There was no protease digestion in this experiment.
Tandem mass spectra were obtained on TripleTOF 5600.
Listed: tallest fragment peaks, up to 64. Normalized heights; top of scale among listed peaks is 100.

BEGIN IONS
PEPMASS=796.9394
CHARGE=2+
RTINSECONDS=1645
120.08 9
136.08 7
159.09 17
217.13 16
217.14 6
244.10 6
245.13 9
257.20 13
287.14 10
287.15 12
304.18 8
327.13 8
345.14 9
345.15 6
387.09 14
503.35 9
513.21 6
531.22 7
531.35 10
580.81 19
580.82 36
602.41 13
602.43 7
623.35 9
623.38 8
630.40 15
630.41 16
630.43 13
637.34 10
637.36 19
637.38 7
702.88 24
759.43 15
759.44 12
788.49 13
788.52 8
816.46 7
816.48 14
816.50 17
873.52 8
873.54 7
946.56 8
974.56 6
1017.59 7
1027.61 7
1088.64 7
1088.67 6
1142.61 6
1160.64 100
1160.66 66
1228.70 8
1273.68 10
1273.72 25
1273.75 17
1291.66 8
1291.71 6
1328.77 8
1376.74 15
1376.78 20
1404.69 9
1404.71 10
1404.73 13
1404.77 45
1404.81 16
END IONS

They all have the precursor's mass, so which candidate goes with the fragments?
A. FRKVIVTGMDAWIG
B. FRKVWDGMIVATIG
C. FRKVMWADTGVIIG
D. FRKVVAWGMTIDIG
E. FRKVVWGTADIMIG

E fits best. b and y ions matched to peaks: 5 for A, 5 for B, 6 for C, 6 for D and 13 for E.

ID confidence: firm
Matched peaks: 1160.64 = b10, 580.82 = b10²⁺, 1273.72 = b11, 702.88 = b12²⁺, 1376.78 = a12, 637.36 = b11²⁺, 159.09 = imm(W), 630.41 = b5, 759.43 = b13²⁺, 816.48 = b6, 1404.73 = b12, 602.41 = a5, 788.49 = a6, 287.15 = b2-NH3, 531.35 = b4, 503.35 = a4, 345.14 = int GTAD, 873.52 = b7, 304.18 = b2, 946.56 = a8, 1027.61 = b9-H2O, 1142.61 = b10-H2O, 974.56 = b8